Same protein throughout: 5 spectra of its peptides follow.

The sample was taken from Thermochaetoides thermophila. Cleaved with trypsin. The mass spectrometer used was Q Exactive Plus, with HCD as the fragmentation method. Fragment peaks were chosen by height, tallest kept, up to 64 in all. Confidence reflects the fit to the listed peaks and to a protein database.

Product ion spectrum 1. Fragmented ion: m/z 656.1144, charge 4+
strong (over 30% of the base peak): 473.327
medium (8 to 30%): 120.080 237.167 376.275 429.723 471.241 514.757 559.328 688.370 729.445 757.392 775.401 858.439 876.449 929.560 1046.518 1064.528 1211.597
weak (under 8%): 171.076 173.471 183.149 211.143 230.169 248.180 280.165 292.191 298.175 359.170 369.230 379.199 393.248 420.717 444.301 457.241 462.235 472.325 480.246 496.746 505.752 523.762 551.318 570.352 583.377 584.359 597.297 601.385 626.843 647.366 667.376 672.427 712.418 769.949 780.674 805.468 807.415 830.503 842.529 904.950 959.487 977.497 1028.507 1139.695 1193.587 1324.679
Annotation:
m/z 376.28: y1
m/z 473.33: y2
m/z 237.17: y2(2+)
m/z 601.39: y3
m/z 672.43: y4
m/z 729.45: y5
m/z 842.53: y6
m/z 929.56: y7
m/z 1139.70: y9
m/z 570.35: y9(2+)
m/z 444.30: b2
m/z 559.33: b3
m/z 688.37: b4
m/z 775.40: b5
m/z 876.45: b6
m/z 977.50: b7
m/z 1064.53: b8
m/z 1211.60: b9
m/z 1324.68: b10
m/z 583.38: y3-18
m/z 584.36: y3-17
m/z 712.42: y5-17
m/z 757.39: b5-18
m/z 858.44: b6-18
m/z 959.49: b7-18
m/z 1046.52: b8-18
m/z 1193.59: b9-18
m/z 183.15: int(PL-28)
m/z 211.14: int(PL)
m/z 280.17: int(PLS-18)
m/z 298.18: int(PLS)
m/z 120.08: F immonium
m/z 230.17: cleaved tag
Candidate sequences:
- (tmt)-TIDESTTSFIGTPLSLGAQPK(tmt) (prob. 99%)

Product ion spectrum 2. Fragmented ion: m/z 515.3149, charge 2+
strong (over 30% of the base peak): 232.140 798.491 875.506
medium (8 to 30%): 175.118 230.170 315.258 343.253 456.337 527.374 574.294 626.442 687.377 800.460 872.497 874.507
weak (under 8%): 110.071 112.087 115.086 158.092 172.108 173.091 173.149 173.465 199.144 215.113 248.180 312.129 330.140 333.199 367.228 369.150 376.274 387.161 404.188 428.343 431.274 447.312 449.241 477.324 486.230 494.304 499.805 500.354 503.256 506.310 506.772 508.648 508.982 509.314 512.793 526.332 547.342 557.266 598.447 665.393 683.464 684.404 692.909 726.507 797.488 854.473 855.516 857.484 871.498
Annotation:
m/z 175.12: y1
m/z 232.14: y2
m/z 404.19: y4
m/z 503.26: y5
m/z 574.29: y6
m/z 687.38: y7
m/z 343.25: b1
m/z 456.34: b2
m/z 527.37: b3
m/z 626.44: b4
m/z 683.46: b5
m/z 798.49: b6
m/z 855.52: b7
m/z 158.09: y1-17
m/z 215.11: y2-17
m/z 330.14: y3-17
m/z 387.16: y4-17
m/z 486.23: y5-17
m/z 557.27: y6-17
m/z 315.26: a1
m/z 428.34: a2
m/z 598.45: a4
m/z 506.31: prec-18(2+)
m/z 112.09: R-17 immonium
m/z 230.17: cleaved tag
Candidate sequences:
- (tmt)-IIAVGDGR (prob. 99%)

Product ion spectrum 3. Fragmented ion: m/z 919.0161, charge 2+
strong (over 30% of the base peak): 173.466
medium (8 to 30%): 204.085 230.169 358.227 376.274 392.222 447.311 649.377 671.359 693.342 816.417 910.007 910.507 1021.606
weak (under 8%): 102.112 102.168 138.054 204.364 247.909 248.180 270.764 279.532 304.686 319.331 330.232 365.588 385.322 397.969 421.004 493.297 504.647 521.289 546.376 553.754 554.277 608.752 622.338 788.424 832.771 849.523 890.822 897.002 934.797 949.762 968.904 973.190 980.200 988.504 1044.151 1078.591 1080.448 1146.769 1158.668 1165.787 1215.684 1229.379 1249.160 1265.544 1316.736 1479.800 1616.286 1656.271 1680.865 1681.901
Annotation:
m/z 376.27: y1
m/z 447.31: y2
m/z 546.38: y3
m/z 849.52: y6
m/z 1021.61: y8
m/z 1158.67: y9
m/z 1215.68: y10
m/z 1316.74: y11
m/z 1479.80: y12
m/z 358.23: b1
m/z 521.29: b2
m/z 622.34: b3
m/z 816.42: b5
m/z 988.50: b7
m/z 330.23: a1
m/z 493.30: a2
m/z 788.42: a5
m/z 910.01: prec-18(2+)
m/z 910.51: prec-17(2+)
m/z 230.17: cleaved tag
Candidate sequences:
- (tmt)-QYTGHTATTTVAK(tmt) (prob. 99%)

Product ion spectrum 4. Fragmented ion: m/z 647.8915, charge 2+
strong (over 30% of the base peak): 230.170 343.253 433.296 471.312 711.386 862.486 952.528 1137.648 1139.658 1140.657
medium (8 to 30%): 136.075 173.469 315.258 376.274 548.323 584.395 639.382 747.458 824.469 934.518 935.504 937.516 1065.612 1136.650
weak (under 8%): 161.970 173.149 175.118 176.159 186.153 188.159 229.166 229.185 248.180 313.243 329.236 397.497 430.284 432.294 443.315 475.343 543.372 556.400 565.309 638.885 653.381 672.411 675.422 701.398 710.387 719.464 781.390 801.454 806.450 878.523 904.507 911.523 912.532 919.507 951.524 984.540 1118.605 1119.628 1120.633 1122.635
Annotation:
m/z 376.27: y1
m/z 433.30: y2
m/z 548.32: y3
m/z 711.39: y4
m/z 824.47: y5
m/z 952.53: y6
m/z 343.25: b1
m/z 471.31: b2
m/z 584.40: b3
m/z 747.46: b4
m/z 862.49: b5
m/z 919.51: b6
m/z 934.52: y6-18
m/z 935.50: y6-17
m/z 315.26: a1
m/z 443.32: a2
m/z 556.40: a3
m/z 719.46: a4
m/z 638.89: prec-18(2+)
m/z 639.38: prec-17(2+)
m/z 136.08: Y immonium
m/z 230.17: cleaved tag
Candidate sequences:
- (tmt)-IQLYDGK(tmt) (prob. 99%)

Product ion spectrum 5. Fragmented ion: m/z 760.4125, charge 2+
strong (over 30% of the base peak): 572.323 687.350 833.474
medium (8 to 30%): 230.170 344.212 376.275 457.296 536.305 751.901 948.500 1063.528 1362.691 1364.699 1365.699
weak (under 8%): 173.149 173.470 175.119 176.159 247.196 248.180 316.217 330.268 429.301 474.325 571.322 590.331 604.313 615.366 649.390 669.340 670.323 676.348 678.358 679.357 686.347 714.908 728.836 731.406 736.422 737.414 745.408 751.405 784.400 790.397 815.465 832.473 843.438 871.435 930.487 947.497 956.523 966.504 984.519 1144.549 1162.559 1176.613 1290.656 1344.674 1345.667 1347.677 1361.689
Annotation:
m/z 376.28: y1
m/z 536.31: y2
m/z 649.39: y3
m/z 736.42: y4
m/z 833.47: y5
m/z 948.50: y6
m/z 1063.53: y7
m/z 1176.61: y8
m/z 344.21: b1
m/z 457.30: b2
m/z 572.32: b3
m/z 687.35: b4
m/z 784.40: b5
m/z 871.44: b6
m/z 984.52: b7
m/z 1144.55: b8
m/z 815.47: y5-18
m/z 930.49: y6-18
m/z 669.34: b4-18
m/z 670.32: b4-17
m/z 966.50: b7-18
m/z 316.22: a1
m/z 429.30: a2
m/z 843.44: a6
m/z 956.52: a7
m/z 751.41: prec-18(2+)
m/z 751.90: prec-17(2+)
m/z 230.17: cleaved tag
Candidate sequences:
- (tmt)-NIDDPSIC(cam)K(tmt) (prob. 99%)

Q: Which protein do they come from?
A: Putative actin cortical patch component protein (CTHT_0046070, G0S9J1, Chaetomium thermophilum).

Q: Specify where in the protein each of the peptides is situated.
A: NIDDPSICK (44-52), QYTGHTATTTVAK (53-65), IIAVGDGR (116-123), IQLYDGK (213-219), TIDESTTSFIGTPLSLGAQPK (395-415).

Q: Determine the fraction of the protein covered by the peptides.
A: The peptides cover 58 of the 613 residues, i.e. 9%.